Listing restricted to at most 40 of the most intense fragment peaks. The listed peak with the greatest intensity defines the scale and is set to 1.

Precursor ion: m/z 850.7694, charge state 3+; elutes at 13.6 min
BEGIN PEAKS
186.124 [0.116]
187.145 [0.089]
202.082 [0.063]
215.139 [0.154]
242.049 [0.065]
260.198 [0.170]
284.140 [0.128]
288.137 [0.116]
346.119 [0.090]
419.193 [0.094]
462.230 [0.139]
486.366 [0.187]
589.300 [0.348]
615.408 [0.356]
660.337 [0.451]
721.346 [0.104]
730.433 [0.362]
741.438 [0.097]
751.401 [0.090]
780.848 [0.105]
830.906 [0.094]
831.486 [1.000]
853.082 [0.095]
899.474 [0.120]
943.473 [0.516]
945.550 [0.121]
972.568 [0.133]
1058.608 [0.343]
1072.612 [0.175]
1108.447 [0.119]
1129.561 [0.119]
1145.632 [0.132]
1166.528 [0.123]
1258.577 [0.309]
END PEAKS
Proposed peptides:
1. APTGYVAPWWEFSNITN(+0.98)ELLLK | secure, 98%
PTMs: deamidation on N17
Formula: C122H176N26O34
Explained intensity: 72%
Bond coverage: 13 of 21
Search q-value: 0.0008
From protein: Peptidoglycan deacetylase (pgdA, O25080)
Position in protein: 119-140
Observed mass: 2549.286 Da
Order not fixed by the main ion series: A1-V6, P8-W9, N14-I15, L21-K22
Peak assignments: y2 +LK at 260.198, y3 2+ +L at 187.145, y4 +L at 486.366, y5 +E at 615.408, y6 +N(+0.98) at 730.433, y7 +T at 831.486, y9 +NI at 1058.608, y10 +S at 1145.632, b6 at 589.300, b7 +A at 660.337, b9 +PW at 943.473, b10 +W at 1129.561, b11 +E at 1258.577, internal SN at 202.082, internal IT at 215.139, internal PW at 284.140, internal PTGY at 419.193

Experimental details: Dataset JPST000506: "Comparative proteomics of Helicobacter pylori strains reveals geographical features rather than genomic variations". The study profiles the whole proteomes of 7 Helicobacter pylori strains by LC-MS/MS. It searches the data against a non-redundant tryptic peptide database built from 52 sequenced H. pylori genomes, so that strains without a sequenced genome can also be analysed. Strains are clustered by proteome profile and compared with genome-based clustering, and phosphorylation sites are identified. Recorded for this sample: organism: Helicobacter pylori. Proteolytic enzyme: trypsin.